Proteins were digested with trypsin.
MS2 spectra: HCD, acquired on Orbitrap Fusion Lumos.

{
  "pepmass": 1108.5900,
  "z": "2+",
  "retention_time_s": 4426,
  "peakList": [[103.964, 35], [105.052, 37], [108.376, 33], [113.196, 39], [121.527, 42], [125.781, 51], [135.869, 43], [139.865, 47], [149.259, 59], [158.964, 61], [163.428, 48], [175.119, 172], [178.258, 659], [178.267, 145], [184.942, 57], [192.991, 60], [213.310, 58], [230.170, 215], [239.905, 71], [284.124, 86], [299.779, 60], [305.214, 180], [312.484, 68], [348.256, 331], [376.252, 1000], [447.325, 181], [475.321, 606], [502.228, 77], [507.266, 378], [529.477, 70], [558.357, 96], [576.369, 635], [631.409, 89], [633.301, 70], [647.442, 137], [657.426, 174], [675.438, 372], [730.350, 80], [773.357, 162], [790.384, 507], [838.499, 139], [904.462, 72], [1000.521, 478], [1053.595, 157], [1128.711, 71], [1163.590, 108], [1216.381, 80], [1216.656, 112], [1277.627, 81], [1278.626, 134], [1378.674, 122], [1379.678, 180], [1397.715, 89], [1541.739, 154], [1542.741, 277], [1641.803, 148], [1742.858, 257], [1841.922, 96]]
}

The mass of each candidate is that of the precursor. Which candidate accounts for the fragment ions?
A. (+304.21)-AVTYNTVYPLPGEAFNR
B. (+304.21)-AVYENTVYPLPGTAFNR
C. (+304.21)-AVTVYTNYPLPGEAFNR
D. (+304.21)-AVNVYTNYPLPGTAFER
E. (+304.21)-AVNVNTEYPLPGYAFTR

C: (+304.21)-AVTVYTNYPLPGEAFNR. b and y ions that find a matching peak: 10 for A, 4 for B, 15 for C, 3 for D and 3 for E.

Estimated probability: 99%
Annotated peaks:
mz,ion
376.252,b1
576.369,b3
475.321,b2
790.384,y7
1000.521,y9
507.266,y4
675.438,b4
348.256,a1
1542.741,y13 M+1
447.325,a2
1379.678,y12 M+1
305.214,tag ion
657.426,b4-H2O
175.119,y1
773.357,y7-NH3
1053.595,b7
1541.739,y13
838.499,b5
647.442,a4
1378.674,y12
1216.656,b8
1163.590,y10
558.357,b3-H2O
284.124,internal-PGE
1277.627,y11
502.228,internal-PGEAF